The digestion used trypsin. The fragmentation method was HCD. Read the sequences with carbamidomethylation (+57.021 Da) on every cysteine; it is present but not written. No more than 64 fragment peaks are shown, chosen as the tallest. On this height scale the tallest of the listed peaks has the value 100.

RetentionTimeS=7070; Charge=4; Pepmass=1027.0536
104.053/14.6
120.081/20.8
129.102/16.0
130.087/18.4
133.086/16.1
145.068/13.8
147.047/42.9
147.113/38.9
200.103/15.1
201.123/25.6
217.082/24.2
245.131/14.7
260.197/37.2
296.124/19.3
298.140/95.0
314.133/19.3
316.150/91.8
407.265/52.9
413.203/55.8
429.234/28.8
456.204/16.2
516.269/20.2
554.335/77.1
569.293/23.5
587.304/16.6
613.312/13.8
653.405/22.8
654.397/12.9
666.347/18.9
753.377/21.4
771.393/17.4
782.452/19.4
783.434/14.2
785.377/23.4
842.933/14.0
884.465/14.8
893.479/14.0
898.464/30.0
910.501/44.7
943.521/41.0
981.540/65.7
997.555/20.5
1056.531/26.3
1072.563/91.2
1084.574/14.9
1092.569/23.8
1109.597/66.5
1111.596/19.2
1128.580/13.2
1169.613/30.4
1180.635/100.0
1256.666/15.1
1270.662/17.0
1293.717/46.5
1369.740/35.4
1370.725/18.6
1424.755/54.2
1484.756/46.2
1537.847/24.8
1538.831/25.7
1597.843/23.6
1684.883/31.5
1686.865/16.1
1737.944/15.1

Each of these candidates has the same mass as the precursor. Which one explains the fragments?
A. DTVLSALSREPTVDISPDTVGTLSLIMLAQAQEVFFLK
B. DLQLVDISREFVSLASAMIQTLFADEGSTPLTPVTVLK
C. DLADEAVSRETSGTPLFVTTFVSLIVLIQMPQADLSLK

A
How many b and y ions does each candidate match? 28 for A, 4 for B and 2 for C.

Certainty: very strong
Peak assignments: [(1180.635, "y10"), (298.140, "b3-H2O"), (316.150, "b3"), (1072.563, "b10"), (554.335, "y4"), (1109.597, "y9"), (981.540, "y8"), (413.203, "internal PTVD"), (1424.755, "y12"), (407.265, "y3"), (1293.717, "y11"), (1484.756, "b14"), (910.501, "y7"), (943.521, "b9"), (147.113, "y1"), (260.197, "y2"), (1369.740, "b13"), (1684.883, "b16"), (1169.613, "b11"), (429.234, "b4"), (201.123, "internal TV"), (1537.847, "y13"), (217.082, "b2"), (1092.569, "y9-NH3"), (1597.843, "b15"), (569.293, "b6-H2O"), (653.405, "y5"), (120.081, "F immonium"), (516.269, "b5"), (782.452, "y6"), (296.124, "internal PDT-H2O"), (314.133, "internal PDT"), (130.087, "y1-NH3"), (1270.662, "b12"), (587.304, "b6"), (129.102, "y1-H2O"), (1737.944, "y15"), (200.103, "internal AQ"), (245.131, "internal IM"), (104.053, "M immonium"), (893.479, "y7-NH3"), (842.933, "b16(2+)")]